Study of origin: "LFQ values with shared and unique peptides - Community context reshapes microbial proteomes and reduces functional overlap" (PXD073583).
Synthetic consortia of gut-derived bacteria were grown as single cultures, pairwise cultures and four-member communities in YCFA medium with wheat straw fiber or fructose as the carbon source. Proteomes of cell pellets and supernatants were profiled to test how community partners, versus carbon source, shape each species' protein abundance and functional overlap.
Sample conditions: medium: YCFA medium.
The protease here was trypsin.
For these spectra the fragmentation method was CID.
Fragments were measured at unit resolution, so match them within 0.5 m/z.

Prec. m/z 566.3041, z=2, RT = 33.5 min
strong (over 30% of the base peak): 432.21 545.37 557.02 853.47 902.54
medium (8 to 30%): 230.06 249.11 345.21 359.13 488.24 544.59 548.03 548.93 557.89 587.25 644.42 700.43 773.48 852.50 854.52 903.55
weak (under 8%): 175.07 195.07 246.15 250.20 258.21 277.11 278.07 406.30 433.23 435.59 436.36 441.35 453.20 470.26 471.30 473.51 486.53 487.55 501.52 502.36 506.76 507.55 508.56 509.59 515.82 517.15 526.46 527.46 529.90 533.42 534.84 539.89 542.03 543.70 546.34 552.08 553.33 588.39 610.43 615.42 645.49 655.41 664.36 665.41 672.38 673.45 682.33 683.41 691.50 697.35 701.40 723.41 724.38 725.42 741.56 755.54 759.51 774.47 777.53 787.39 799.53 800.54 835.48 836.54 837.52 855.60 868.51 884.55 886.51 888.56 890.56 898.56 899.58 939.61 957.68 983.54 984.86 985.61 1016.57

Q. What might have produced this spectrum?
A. {"TQEEVLSVAR": "99%"}

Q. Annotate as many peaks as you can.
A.
230.06  b2
246.15  y2
345.21  y3
359.13  b3
432.21  y4
433.23  y4 13C
470.26  b4-H2O
488.24  b4
545.37  y5
546.34  y5 13C
557.02  prec-H2O(2+)
587.25  b5
588.39  b5 13C
644.42  y6
645.49  y6 13C
682.33  b6-H2O
700.43  b6
701.40  b6 13C
755.54  y7-H2O
773.48  y7
774.47  y7 13C
787.39  b7
868.51  b8-H2O
884.55  y8-H2O
886.51  b8
902.54  y8
903.55  y8 13C

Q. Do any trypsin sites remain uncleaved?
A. Missed sites: 0.

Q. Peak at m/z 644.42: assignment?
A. mz=644.42; ion=y6; description=the last 6 residues (VLSVAR), charge 1+